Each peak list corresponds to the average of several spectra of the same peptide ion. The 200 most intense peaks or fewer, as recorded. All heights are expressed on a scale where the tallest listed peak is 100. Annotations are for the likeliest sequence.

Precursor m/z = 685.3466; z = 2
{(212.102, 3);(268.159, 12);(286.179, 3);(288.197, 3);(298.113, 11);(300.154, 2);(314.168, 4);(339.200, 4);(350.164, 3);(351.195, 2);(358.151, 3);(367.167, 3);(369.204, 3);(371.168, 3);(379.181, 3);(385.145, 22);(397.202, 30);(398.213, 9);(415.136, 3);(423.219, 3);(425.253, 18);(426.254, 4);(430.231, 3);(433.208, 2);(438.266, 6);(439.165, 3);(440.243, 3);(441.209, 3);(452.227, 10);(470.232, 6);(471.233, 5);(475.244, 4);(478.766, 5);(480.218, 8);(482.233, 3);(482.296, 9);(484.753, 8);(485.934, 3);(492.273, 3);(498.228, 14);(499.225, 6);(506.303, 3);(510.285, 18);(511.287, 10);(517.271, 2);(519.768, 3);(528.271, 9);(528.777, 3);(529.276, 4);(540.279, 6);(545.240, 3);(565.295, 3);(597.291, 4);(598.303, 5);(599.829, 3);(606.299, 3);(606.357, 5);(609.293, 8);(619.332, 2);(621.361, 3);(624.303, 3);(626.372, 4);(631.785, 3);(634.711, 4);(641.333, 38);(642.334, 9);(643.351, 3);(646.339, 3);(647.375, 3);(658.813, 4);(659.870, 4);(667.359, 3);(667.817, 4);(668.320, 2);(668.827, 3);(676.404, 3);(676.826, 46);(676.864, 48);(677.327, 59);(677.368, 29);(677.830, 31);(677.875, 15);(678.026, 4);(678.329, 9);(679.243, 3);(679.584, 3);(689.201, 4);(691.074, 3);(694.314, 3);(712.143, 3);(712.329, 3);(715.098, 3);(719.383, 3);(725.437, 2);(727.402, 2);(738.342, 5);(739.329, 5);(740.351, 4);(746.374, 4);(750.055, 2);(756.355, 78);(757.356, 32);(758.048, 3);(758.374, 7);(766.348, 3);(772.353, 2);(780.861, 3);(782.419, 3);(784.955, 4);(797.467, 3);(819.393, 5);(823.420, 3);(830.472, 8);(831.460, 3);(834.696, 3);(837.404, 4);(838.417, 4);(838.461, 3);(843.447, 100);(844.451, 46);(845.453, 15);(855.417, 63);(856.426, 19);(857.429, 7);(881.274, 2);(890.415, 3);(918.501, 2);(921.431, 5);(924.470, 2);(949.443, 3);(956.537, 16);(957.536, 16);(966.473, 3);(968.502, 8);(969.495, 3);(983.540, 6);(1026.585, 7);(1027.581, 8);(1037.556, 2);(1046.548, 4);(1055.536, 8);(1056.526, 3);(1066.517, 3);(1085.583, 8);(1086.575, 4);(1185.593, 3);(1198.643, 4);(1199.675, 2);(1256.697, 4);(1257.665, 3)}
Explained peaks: y2 288.197; b2-17 298.113; b3-17 385.145; y3 425.253; y3+i 426.254; y8^2 484.753; b4-17 498.228; b4-17+i 499.225; y9-17^2 519.768; y9^2 528.271; y9^2+i 528.777; y4 540.279; b5-17 597.291; y5-17 624.303; y5 641.333; y5+i 642.334; parent-17^2 676.826; parent-17^2+i 677.327; parent-17^2+2i 677.830; parent-17^2+3i 678.329; b6-17 712.329; y6-18 738.342; y6-17 739.329; y6 756.355; y6+i 757.356; y7-18 837.404; y7 855.417; y7+i 856.426; y7+2i 857.429; y8 968.502; y8+i 969.495; y9 1055.536; y9+i 1056.526
Candidate: QWSLVDTDHLR (confident)
PTMs: none | Formula: C60H92N18O19 | Theoretical neutral mass: 1368.6786 Da | Cleavages seen: 8 of 10

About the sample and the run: The sample was sourced from Zea mays. The fragments were produced by CID.